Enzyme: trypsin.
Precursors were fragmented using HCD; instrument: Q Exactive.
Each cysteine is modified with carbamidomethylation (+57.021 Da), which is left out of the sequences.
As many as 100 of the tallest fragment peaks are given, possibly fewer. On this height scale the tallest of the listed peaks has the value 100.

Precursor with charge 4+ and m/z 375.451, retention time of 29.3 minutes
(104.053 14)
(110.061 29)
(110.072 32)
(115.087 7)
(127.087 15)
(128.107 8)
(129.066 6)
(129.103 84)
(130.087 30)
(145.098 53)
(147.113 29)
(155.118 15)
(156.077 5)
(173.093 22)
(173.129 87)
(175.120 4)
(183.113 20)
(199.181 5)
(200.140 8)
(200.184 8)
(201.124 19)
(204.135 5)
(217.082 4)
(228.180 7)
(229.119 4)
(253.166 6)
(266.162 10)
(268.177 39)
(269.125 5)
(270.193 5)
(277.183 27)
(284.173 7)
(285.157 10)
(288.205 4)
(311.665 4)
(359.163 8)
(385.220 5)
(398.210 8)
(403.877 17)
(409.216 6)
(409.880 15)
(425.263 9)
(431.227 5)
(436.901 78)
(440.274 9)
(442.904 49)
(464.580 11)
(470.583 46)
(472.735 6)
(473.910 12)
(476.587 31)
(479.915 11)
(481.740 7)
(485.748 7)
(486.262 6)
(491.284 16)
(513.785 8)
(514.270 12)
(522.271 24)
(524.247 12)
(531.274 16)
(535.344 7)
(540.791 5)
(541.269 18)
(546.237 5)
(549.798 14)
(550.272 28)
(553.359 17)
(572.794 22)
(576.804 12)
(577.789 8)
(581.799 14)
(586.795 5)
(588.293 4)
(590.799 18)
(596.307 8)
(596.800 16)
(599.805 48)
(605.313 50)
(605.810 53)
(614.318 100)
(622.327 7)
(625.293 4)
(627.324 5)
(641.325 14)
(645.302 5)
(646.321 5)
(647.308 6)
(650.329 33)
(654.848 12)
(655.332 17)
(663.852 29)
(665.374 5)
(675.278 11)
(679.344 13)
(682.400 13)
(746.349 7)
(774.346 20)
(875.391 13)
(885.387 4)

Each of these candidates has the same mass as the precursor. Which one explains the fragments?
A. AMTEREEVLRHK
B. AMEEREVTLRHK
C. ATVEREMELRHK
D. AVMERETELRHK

Answer: C

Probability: 99%
Annotated peaks: y1 +K = 147.113; y2 +H = 284.173; y3 +R = 440.274; y4 +L = 553.359; y4^2 = 277.183; y5 +E = 682.400; y8^2 +REM = 549.798; y9^2 +E = 614.318; y9^3 = 409.880; y10^2 +V = 663.852; y10^3 = 442.904; y11^3 +T = 476.587; b2 +AT = 173.093; y1-H2O = 129.103; y1-NH3 = 130.087; y2-H2O = 266.162; y4-H2O = 535.344; y5-NH3 = 665.374; y8-H2O^2 = 540.791; y9-H2O^2 = 605.313; y9-NH3^2 = 605.810; y10-H2O^2 = 654.848; b10-NH3^2 = 599.805; a2 = 145.098; VER internal = 385.220; EREM internal = 546.237; immonium M = 104.053; immonium H = 110.072